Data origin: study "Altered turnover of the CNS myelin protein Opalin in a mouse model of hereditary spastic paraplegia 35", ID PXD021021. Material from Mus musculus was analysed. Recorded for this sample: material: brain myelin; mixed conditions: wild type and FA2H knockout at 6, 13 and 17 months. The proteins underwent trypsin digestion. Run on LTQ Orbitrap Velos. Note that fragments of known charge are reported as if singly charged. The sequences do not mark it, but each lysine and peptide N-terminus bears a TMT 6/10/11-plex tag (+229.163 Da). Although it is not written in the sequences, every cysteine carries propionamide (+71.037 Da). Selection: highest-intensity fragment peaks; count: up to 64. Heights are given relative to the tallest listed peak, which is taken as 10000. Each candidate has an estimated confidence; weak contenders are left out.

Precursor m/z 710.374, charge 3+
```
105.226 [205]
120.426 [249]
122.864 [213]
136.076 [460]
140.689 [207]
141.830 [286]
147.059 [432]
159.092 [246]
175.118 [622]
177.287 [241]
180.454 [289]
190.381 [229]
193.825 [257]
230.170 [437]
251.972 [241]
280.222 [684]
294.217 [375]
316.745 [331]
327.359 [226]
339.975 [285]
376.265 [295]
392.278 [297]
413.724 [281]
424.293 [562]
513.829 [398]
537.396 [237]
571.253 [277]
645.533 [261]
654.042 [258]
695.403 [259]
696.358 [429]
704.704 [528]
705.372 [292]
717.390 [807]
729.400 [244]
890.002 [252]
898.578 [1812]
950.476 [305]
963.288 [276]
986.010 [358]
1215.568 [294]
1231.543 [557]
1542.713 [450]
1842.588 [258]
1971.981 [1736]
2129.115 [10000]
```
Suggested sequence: KPVDQYEDCYLAR - very high
Chemical formula: C89[13C]8H151N21[15N]2O28S
Calculated monoisotopic mass: 2128.1029 Da
Bond coverage: 6 of 12
Species: Mus musculus
Fragment annotation:
2129.115: p
898.578: b4
717.390: b8++
175.118: y1
1231.543: y9
704.704: p-NH3+++
136.076: Imm-Y
1542.713: y12
230.170: intact tag
696.358: y5
513.829: b5++
294.217: b1++
392.278: b3++